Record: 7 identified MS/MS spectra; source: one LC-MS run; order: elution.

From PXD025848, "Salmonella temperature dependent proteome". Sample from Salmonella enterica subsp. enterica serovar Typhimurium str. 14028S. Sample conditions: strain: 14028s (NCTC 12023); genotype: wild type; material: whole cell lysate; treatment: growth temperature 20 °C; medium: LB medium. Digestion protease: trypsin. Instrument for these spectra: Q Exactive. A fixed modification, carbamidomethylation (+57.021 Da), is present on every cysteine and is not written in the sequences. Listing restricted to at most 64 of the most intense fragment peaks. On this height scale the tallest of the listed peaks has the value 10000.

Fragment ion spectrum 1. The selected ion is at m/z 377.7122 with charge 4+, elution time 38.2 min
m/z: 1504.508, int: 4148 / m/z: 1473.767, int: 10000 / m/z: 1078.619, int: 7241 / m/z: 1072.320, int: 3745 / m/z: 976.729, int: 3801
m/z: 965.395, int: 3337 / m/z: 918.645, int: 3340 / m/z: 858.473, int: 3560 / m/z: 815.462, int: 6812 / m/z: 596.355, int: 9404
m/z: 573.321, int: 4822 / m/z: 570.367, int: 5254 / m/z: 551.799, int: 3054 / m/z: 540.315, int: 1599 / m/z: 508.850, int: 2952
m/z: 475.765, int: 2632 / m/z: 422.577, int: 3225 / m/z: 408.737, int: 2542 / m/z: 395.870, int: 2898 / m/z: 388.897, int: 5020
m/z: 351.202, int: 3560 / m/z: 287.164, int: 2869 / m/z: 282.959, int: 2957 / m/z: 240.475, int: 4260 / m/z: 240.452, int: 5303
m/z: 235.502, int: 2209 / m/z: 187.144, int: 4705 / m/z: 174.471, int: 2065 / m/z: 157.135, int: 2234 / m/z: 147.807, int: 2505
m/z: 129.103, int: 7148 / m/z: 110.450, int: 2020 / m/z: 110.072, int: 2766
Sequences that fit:
- NGATLHVGGKPLESK	0.90
Calculated mass: 1506.8154 Da; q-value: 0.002; Measured neutral mass: 1506.820 Da; Stretches of unproven order: N1-A3, H6-V7, G8-K10, P11-K15
Annotation: 110.07 -> immonium H, 129.10 -> y1-H2O, 287.16 -> y5++, 351.20 -> y10+++, 388.90 -> y11+++, 422.58 -> y12+++, 573.32 -> y5, 815.46 -> y8

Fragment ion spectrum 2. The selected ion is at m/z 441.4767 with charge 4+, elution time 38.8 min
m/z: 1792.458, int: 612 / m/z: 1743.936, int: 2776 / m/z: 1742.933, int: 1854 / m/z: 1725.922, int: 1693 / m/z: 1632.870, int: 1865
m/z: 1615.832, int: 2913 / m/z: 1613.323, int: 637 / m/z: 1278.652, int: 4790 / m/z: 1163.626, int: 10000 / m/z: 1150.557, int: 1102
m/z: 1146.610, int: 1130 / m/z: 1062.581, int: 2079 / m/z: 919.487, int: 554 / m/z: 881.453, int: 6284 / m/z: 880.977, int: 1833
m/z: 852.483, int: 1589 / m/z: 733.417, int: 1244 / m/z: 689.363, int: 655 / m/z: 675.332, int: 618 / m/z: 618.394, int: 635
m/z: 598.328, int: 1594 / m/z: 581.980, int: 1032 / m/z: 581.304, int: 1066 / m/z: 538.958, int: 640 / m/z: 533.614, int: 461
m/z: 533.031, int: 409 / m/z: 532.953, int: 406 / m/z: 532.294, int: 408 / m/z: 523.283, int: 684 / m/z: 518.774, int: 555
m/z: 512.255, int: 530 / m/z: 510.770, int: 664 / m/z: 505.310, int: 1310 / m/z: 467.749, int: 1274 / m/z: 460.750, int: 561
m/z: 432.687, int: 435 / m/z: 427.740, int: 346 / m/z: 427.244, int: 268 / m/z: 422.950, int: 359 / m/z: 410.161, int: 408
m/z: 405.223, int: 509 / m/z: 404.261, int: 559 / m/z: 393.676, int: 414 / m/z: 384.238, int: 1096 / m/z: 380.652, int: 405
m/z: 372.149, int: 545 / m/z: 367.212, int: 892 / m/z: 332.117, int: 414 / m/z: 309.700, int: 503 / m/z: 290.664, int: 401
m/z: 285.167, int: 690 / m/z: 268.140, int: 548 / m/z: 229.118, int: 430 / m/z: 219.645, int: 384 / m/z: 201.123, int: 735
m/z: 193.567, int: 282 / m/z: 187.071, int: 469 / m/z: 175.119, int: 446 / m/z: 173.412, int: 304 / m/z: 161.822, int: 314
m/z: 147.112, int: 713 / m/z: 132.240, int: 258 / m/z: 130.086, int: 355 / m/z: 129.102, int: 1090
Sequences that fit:
- VEGKDDVTGEDLTTRK	0.90
Calculated mass: 1761.8745 Da; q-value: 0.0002; Measured neutral mass: 1761.878 Da; Stretches of unproven order: V1-E2, G3-K4, D5-V7, G9-E10, T14-R15
Annotation: 129.10 -> y1-H2O, 130.09 -> y1-NH3, 147.11 -> y1, 201.12 -> a2, 229.12 -> b2, 309.70 -> y5++, 367.21 -> y6++, 404.26 -> y3, 505.31 -> y4, 510.77 -> y9++, 512.26 -> y14+++, 618.39 -> y5, 675.33 -> y12++, 733.42 -> y6, 919.49 -> y8

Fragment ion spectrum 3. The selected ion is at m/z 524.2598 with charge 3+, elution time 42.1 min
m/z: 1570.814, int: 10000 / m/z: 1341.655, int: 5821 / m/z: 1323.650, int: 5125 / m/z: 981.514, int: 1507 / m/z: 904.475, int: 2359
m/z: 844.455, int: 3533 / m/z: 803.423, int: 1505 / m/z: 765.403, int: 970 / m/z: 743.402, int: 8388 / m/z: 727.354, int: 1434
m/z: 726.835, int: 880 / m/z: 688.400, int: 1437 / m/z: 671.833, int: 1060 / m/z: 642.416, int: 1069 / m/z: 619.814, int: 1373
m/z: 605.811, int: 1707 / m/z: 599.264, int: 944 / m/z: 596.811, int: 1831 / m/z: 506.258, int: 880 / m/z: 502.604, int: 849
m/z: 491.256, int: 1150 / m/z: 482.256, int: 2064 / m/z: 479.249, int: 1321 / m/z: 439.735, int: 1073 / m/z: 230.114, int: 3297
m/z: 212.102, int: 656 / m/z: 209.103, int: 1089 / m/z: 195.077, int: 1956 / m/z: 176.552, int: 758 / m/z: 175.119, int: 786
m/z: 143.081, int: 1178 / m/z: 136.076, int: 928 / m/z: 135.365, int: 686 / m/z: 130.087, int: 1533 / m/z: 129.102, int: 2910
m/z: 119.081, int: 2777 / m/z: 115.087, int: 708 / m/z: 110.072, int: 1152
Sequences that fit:
- TQMSAAHTPEQITR	0.90
Calculated mass: 1569.7569 Da; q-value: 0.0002; Measured neutral mass: 1569.758 Da; Stretches of unproven order: T1-Q2, S4-A6, P9-T13
Annotation: 110.07 -> immonium H, 115.09 -> internal AA-CO, 143.08 -> internal AA, 175.12 -> y1, 209.10 -> internal AH, 212.10 -> b2-H2O, 230.11 -> b2, 482.26 -> y8-H2O++, 491.26 -> y8++, 596.81 -> y11-H2O++, 605.81 -> y11++, 726.84 -> y13-NH3++, 743.40 -> y6, 844.46 -> y7, 981.51 -> y8, 1323.65 -> y12-H2O, 1341.66 -> y12

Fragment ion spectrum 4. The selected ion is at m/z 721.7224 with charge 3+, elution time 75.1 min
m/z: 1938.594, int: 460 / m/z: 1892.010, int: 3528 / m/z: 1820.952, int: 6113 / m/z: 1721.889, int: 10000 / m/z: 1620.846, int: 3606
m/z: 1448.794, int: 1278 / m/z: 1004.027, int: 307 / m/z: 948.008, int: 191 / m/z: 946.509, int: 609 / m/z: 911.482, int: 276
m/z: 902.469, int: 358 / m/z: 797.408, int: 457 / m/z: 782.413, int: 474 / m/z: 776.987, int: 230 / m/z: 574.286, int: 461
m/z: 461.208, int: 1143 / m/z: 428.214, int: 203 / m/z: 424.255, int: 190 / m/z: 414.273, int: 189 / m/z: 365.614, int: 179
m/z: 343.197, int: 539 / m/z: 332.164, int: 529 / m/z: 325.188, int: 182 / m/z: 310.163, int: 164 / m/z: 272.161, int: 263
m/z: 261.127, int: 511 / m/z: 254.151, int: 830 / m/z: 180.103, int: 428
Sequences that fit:
- GTLAVTGDAFSRQESGVALRK	0.90
Calculated mass: 2162.1444 Da; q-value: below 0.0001; Measured neutral mass: 2162.145 Da; Stretches of unproven order: G1-L3, A9-K21
Annotation: 254.15 -> b3-H2O, 272.16 -> b3, 325.19 -> b4-H2O, 343.20 -> b4, 424.26 -> b5-H2O, 782.41 -> y14++, 902.47 -> y17-NH3++, 946.51 -> y18++, 1448.79 -> y13, 1620.85 -> y15, 1721.89 -> y16, 1820.95 -> y17, 1892.01 -> y18

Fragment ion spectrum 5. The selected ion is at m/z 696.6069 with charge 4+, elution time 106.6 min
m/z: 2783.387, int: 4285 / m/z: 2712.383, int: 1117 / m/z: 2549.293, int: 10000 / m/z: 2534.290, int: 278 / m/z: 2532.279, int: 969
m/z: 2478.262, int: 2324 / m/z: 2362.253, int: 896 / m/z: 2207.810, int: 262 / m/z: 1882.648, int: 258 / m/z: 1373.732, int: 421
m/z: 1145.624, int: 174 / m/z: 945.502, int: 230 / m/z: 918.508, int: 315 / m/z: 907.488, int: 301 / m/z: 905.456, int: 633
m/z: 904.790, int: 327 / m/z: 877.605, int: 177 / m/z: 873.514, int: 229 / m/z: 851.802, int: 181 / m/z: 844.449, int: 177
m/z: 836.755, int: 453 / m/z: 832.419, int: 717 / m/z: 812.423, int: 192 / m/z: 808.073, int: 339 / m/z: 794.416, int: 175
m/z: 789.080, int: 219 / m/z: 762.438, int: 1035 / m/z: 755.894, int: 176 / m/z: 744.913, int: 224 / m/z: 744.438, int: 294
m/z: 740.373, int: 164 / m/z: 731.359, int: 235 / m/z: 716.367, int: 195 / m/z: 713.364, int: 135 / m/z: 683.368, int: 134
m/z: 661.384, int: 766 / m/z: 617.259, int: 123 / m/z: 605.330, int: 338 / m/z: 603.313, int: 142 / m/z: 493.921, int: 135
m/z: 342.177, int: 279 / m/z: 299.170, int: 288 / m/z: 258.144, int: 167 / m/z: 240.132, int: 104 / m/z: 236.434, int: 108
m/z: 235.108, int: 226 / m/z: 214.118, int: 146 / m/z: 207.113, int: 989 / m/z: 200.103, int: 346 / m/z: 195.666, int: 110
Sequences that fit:
- AYADTVDRLLGEERPFRFIEEEK	0.90
Calculated mass: 2782.3926 Da; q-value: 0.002; Measured neutral mass: 2782.398 Da; Stretches of unproven order: D4-D7, R8-E12, E13-E21, E22-K23
Annotation: 207.11 -> a2, 235.11 -> b2, 258.14 -> y2-H2O, 493.92 -> y11+++, 661.38 -> internal PFRFI, 683.37 -> y16+++, 740.37 -> y11++, 836.76 -> b21+++, 904.79 -> y22+++, 2478.26 -> y20, 2532.28 -> y21-NH3, 2549.29 -> y21, 2712.38 -> y22, 2783.39 -> parent

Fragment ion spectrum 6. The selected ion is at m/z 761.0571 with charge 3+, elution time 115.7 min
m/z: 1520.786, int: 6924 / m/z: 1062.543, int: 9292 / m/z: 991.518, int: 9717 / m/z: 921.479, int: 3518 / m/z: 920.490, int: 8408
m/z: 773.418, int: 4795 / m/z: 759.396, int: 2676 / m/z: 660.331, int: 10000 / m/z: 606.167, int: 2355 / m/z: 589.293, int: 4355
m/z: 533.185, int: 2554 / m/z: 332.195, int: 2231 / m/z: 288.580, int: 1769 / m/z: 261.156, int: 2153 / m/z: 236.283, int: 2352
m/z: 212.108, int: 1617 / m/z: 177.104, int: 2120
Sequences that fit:
- LRLLYECNPMAFLAEQAGGK	0.90
Calculated mass: 2280.1395 Da; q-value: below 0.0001; Measured neutral mass: 2280.149 Da; Stretches of unproven order: L1-N8, P9-M10, E15-Q16, G18-K20
Annotation: 261.16 -> y3, 332.20 -> y4, 589.29 -> y6, 660.33 -> y7, 773.42 -> y8, 920.49 -> y9, 991.52 -> y10, 1062.54 -> b8

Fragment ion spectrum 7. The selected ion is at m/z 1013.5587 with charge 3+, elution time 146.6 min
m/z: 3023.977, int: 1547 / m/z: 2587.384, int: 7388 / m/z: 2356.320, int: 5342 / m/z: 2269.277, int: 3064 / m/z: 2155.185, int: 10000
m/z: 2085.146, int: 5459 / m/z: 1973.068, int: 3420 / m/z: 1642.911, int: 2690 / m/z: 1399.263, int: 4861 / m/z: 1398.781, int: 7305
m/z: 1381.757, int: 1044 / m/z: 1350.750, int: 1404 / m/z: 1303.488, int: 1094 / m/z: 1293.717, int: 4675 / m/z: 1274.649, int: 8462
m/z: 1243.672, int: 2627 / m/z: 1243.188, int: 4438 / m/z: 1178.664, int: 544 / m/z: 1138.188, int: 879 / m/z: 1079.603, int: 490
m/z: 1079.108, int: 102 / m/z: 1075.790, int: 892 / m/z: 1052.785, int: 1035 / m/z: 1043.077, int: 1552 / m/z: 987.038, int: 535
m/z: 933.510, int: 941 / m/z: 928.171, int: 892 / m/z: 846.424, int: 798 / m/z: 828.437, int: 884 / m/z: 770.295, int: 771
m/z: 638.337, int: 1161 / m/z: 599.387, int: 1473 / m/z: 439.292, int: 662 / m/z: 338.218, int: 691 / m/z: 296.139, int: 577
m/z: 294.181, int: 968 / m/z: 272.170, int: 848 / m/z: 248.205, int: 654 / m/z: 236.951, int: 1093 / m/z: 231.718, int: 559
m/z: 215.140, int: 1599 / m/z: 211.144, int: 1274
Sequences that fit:
- ELPLTESLALTIDRVIPYWNDTILPR	0.90
Calculated mass: 3037.6488 Da; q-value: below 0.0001; Measured neutral mass: 3037.654 Da; Stretches of unproven order: E1-L2, P3-L4, L8-A9, L10-D13, R14-I16, P17-D21, T22-L24, P25-R26
Annotation: 211.14 -> internal LP, 215.14 -> a2, 272.17 -> y2, 599.39 -> y5, 1043.08 -> y17++, 1178.66 -> y20++, 1243.19 -> y21++, 1274.65 -> y10, 1293.72 -> y22++, 1398.78 -> y24++, 1642.91 -> y13, 2085.15 -> y17, 2269.28 -> y19, 2356.32 -> y20